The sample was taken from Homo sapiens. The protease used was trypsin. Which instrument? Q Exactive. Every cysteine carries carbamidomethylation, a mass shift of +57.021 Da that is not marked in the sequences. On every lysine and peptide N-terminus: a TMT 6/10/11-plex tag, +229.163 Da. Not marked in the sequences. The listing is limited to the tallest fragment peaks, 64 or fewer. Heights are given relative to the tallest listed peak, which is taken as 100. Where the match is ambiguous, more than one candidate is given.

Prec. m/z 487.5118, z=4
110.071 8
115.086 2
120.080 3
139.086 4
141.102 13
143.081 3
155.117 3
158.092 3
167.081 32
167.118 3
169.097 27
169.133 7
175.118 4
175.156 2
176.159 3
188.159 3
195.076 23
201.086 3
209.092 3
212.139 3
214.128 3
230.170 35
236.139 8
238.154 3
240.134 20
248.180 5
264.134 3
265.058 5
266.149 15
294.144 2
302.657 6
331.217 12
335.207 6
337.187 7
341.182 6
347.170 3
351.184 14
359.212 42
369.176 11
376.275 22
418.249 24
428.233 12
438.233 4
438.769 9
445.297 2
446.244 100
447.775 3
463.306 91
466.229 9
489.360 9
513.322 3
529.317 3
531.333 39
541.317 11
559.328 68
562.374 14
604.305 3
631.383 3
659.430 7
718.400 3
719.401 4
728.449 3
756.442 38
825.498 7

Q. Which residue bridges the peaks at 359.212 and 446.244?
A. Peak-to-peak difference 87.032; matches serine (S), residue mass 87.032.

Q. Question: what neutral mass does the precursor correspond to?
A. 1946.018 Da = 4 × (m/z − 1.00728).

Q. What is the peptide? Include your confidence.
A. ESLPPAAEPS[Phospho]PVSK
Confidence: 99%

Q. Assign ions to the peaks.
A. int. AA-CO = 115.086, int. PA-CO = 141.102, int. AA = 143.081, int. PA = 169.097, int. AE = 201.086, cleaved tag = 230.170, int. PAA = 240.134, int. PS[Phospho] = 265.058, int. PPA = 266.149, a1 = 331.217, int. PPAA = 337.187, b1 = 359.212, int. PAAE = 369.176, y1 = 376.275, a2 = 418.249, b2-H2O = 428.233, y2-H2O = 445.297, b2 = 446.244, y2 = 463.306, int. PPAAE = 466.229, a3 = 531.333, b3-H2O = 541.317, b3 = 559.328, y3 = 562.374, y4 = 659.430, y5-H3PO4 = 728.449, y6-H3PO4 = 825.498

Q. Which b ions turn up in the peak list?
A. b1, b2 and b3.